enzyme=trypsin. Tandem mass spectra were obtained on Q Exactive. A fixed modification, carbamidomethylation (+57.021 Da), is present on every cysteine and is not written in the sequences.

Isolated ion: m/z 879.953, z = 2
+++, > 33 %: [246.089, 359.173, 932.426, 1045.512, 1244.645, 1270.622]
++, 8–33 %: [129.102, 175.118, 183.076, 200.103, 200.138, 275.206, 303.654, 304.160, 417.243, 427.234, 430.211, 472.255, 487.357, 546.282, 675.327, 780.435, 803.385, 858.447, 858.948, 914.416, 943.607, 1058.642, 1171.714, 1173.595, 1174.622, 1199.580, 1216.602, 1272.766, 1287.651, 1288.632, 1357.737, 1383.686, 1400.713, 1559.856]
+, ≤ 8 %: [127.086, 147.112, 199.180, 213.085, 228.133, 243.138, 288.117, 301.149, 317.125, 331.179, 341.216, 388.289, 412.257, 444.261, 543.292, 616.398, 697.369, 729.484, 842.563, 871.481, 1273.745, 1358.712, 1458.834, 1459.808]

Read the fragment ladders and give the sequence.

Precursor m/z 879.953 at 2+ works out to 1757.891 Da neutral mass.

y ions: C-terminus first, starting mass water plus a proton (19.018):
y1 175.118: +156.100 = R
y2 304.160: +129.042 = E
y3 417.243: +113.083 = L/I
y4 546.282: +129.039 = E
y5 675.327: +129.045 = E
y6 803.385: +128.058 = Q
y7 932.426: +129.041 = E
y8 1045.512: +113.086 = L/I
y9 1216.602: +171.090 = K(+43.01)
y10 1287.651: +71.049 = A
Gap from the last y ion to MH+: 471.25 = a gap (residues unknown)

Reading the b ions from the N-terminus, with a proton (1.007) as the start:
b2 246.089: +245.082 = possibly M + N (order not shown)
b3 359.173: +113.084 = L/I
b4 472.255: +113.082 = L/I
b5 543.292: +71.037 = A

These singly charged ions give only part of the sequence: <245.082>LLAK(carb)LEQEELER. Any L could be I.

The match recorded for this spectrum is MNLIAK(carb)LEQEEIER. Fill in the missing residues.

245.082 = MN (calculated 245.083)
The peptide's calculated mass is 1757.898 Da.

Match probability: 0.90
Explained peaks: y1 at 175.118, int(NL-CO) at 200.138, int(NL) at 228.133, b2 at 246.089, y2 at 304.160, a3 at 331.179, int(NLI) at 341.216, b3 at 359.173, int(NLIA) at 412.257, y3 at 417.243, a4 at 444.261, b4 at 472.255, b5 at 543.292, y4 at 546.282, y5 at 675.327, b6-NH3 at 697.369, y6 at 803.385, y7-H2O at 914.416, y7 at 932.426, y8 at 1045.512, y9-NH3 at 1199.580, y9 at 1216.602, y10-NH3 at 1270.622, y10 at 1287.651